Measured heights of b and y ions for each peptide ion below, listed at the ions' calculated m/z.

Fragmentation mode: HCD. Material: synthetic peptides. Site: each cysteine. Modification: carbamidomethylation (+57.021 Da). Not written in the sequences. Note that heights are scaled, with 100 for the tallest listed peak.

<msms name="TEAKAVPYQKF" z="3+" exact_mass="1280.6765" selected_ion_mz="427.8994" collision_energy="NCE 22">
<mz>341.682 526.300 682.356 600.335 231.098 300.671 585.303 422.240 590.822 501.267 349.198 294.181 166.086 430.230 852.461 490.782 302.135 391.216 781.424 430.729 697.388 988.510 860.451 558.806 251.137 211.624 494.759 215.618</mz>
<intensity>100 37 36 24 19 12 12 11 10 9 6 5 4 3 2 2 2 1 1 1 1 1 1 1 1 1 1 1</intensity>
<annotation>"y5 2+" "y9 2+" "y5" "b6" "b2" "b6 2+" "y4" "y3" "y10 2+" "b5" "b7 2+" "y2" "y1" "b4" "y7" "y8 2+" "b3" "y6 2+" "y6" "b8 2+" "b7" "b9" "b8" "b10 2+" "b5 2+" "y3 2+" "b9 2+" "b4 2+"</annotation>
</msms>

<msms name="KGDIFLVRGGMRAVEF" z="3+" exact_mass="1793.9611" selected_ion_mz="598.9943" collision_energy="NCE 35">
<mz>833.940 747.916 166.086 691.374 805.430 617.840 301.151 674.387 186.124 561.298 561.303 866.419 295.129 511.764 414.235 665.874 465.282 809.397 587.824 621.336 815.448 773.456 394.197 522.303 281.155</mz>
<intensity>100 34 22 21 19 10 10 6 5 5 5 5 2 2 2 2 1 1 1 1 1 1 1 1 1</intensity>
<annotation>"y15 2+" "y13 2+" "y1" "y12 2+" "y14 2+" "y11 2+" "b3" "b6" "b2" "y10 2+" "b5" "y8" "y2" "y9 2+" "b4" "b12 2+" "b8 2+" "y7" "b11 2+" "y5" "b15 2+" "b7" "y3" "b10 2+" "b5 2+"</annotation>
</msms>

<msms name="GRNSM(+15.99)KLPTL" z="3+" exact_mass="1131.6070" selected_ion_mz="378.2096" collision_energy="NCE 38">
<mz>132.102 562.240 415.205 690.335 402.213 328.173 214.130 233.150 330.202 345.671 803.419 281.624</mz>
<intensity>100 49 36 28 28 27 22 15 9 4 3 2</intensity>
<annotation>"y1" "b5" "b4" "b6" "b7 2+" "b3" "b2" "y2" "y3" "b6 2+" "b7" "b5 2+"</annotation>
</msms>

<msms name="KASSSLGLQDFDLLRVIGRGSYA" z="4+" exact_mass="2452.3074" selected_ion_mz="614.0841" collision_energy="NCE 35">
<mz>791.423 855.452 631.341 733.909 734.406 602.862 660.375 744.425 461.235 546.320 940.505 574.320 610.294 316.174 911.994 723.378 489.778 822.447 987.511 253.118 200.139 872.484 287.171 287.663 372.716 570.637 816.441 494.259 397.172 374.203 340.150 788.760</mz>
<intensity>100 68 61 54 36 31 31 18 14 12 11 8 7 5 5 4 4 4 2 2 2 2 2 2 1 1 1 1 1 1 1 1</intensity>
<annotation>"y14 2+" "y15 2+" "b7" "y13 2+" "b21 3+" "y11 2+" "y12 2+" "b8" "b5" "y10 2+" "y17 2+" "b6" "y6" "b7 2+" "y16 2+" "y7" "y9 2+" "y8" "b10" "y2" "b2" "b9" "b3" "b6 2+" "b8 2+" "y15 3+" "b15 2+" "b10 2+" "y4" "b4" "y3" "b22 3+"</annotation>
</msms>

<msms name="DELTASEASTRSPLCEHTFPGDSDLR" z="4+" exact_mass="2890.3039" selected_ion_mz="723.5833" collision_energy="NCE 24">
<mz>845.391 245.077 811.708 883.085 788.029 288.203 759.363 358.161 459.209 716.004 906.432 759.018 1181.540 1007.479 822.378 663.315 572.773 490.262 175.119 530.246</mz>
<intensity>100 78 58 58 35 26 21 16 12 6 6 6 4 4 4 3 3 2 2 1</intensity>
<annotation>"y23 3+" "b2" "y22 3+" "y24 3+" "y21 3+" "y2" "y7" "b3" "b4" "y19 3+" "y8" "y20 3+" "y21 2+" "y9" "y14 2+" "y17 3+" "y10 2+" "y4" "y1" "b5"</annotation>
</msms>

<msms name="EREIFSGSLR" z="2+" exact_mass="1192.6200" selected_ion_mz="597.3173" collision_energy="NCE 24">
<mz>532.796 175.119 908.484 666.357 779.441 286.151 415.194 519.289 432.257</mz>
<intensity>100 17 15 9 8 8 6 6 2</intensity>
<annotation>"y9 2+" "y1" "y8" "y6" "y7" "b2" "b3" "y5" "y4"</annotation>
</msms>

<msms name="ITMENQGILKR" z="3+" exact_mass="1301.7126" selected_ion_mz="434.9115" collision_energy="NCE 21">
<mz>544.798 595.322 215.139 479.277 414.756 586.404 416.298 828.505 175.119 957.548 714.462 303.214 529.382 293.705 774.345 357.735 589.265 265.195 475.222 346.180</mz>
<intensity>100 95 15 13 6 3 2 2 2 2 1 1 1 1 1 1 1 1 1 1</intensity>
<annotation>"y9 2+" "y10 2+" "b2" "y8 2+" "y7 2+" "y5" "y3" "y7" "y1" "y8" "y6" "y2" "y4" "y5 2+" "b7" "y6 2+" "b5" "y4 2+" "b4" "b3"</annotation>
</msms>

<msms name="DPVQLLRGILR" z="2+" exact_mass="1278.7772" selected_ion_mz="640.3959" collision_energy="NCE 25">
<mz>582.882 175.119 1105.673 534.356 458.309 822.483 440.214 312.155 484.822 992.589 288.203 553.298</mz>
<intensity>100 2 1 1 1 1 1 1 1 1 1 1</intensity>
<annotation>"y10 2+" "y1" "b10" "y9 2+" "y4" "b7" "b4" "b3" "y8 2+" "b9" "y2" "b5"</annotation>
</msms>

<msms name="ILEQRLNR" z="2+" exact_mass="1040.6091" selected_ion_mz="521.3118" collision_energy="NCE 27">
<mz>343.706 175.119 867.505 227.175 464.770 408.228 402.246 640.378 289.162 753.462 815.448 356.218</mz>
<intensity>100 27 24 18 9 7 6 6 5 4 3 3</intensity>
<annotation>"y5 2+" "y1" "b7" "b2" "y7 2+" "y6 2+" "y3" "b5" "y2" "b6" "y6" "b3"</annotation>
</msms>

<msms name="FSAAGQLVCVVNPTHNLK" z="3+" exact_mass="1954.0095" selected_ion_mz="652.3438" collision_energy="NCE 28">
<mz>860.962 789.925 825.443 904.478 235.108 709.399 823.442 1181.609 922.510 640.843 306.145 697.385 761.414 591.308 377.182 511.293 511.299 1021.579 1280.678 147.113 374.240 675.346 355.203 934.445 562.262 1033.514 412.225 1393.762 260.197 612.346 461.759</mz>
<intensity>100 86 67 58 47 41 38 32 24 21 20 18 14 12 11 11 11 10 10 9 8 8 7 6 6 4 4 4 4 3 3</intensity>
<annotation>"y16 2+" "y14 2+" "y15 2+" "y17 2+" "b2" "y6" "y7" "y10" "y8" "y11 2+" "b3" "y12 2+" "y13 2+" "y10 2+" "b4" "y9 2+" "y4" "y9" "y11" "y1" "y3" "b7" "y6 2+" "b9" "b6" "b10" "y7 2+" "y12" "y2" "y5" "y8 2+"</annotation>
</msms>

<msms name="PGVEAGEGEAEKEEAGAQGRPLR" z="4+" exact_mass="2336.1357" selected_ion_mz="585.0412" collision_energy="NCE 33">
<mz>652.324 628.645 155.081 592.313 695.338 656.360 747.368 849.432 942.464 756.400 566.624 254.150 527.791 720.881 728.361 977.982 383.193 504.602 463.270 175.119 437.909 913.953 609.638 826.358 1042.504 640.294 454.230 820.921 427.751 385.256 683.987 1026.438 897.395 547.617 511.251 642.291 697.315 480.923</mz>
<intensity>100 84 81 79 78 73 51 47 46 44 41 39 39 36 35 34 31 29 27 21 17 16 16 15 14 13 13 10 8 7 6 6 6 5 5 4 4 4</intensity>
<annotation>"y19 3+" "y18 3+" "b2" "y11 2+" "y20 3+" "y12 2+" "y22 3+" "y16 2+" "y18 2+" "y14 2+" "y16 3+" "b3" "y10 2+" "y13 2+" "y21 3+" "y19 2+" "b4" "y14 3+" "y9 2+" "y1" "y12 3+" "y17 2+" "y17 3+" "b9" "y20 2+" "b7" "b5" "y15 2+" "y8 2+" "y3" "b21 3+" "b11" "b10" "y15 3+" "b6" "b13 2+" "b8" "y13 3+"</annotation>
</msms>

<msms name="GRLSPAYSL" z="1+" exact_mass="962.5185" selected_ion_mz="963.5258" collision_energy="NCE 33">
<mz>550.287 414.246 214.130 832.431 382.197 327.214</mz>
<intensity>100 44 43 35 22 18</intensity>
<annotation>"y5" "b4" "b2" "b8" "y3" "b3"</annotation>
</msms>

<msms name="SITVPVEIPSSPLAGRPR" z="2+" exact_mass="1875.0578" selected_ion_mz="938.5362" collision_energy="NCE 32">
<mz>738.420 1475.833 1037.585 302.171 575.838 201.123 1150.669 519.296 175.119 838.478 787.954 272.172 1279.712 766.468 1378.780 1604.901 485.294 401.239</mz>
<intensity>100 70 57 52 37 26 17 14 13 13 13 11 10 7 5 5 4 4</intensity>
<annotation>"y14 2+" "y14" "y10" "b3" "y11 2+" "b2" "y11" "y10 2+" "y1" "y16 2+" "y15 2+" "y2" "y12" "y7" "y13" "b16" "y4" "b4"</annotation>
</msms>

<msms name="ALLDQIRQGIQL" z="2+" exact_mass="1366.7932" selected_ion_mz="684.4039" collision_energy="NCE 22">
<mz>618.857 260.160 1108.647 714.426 592.343 654.382 185.128 554.827 1070.595 810.483 541.298 558.325 298.213 827.510 498.285 413.239 938.542 995.563 1183.679 955.568 430.266 373.245 648.885 535.801 478.288 132.102 1236.706 469.775</mz>
<intensity>100 63 56 37 28 21 21 20 17 15 15 13 13 12 12 11 9 8 7 7 5 4 3 2 2 1 1 1</intensity>
<annotation>"b11 2+" "y2" "b10" "y6" "y10 2+" "b6" "b2" "b10 2+" "y9" "b7" "b5" "y5" "b3" "y7" "b9 2+" "b4" "b8" "b9" "y10" "y8" "y4" "y3" "y11 2+" "y9 2+" "y8 2+" "y1" "b11" "b8 2+"</annotation>
</msms>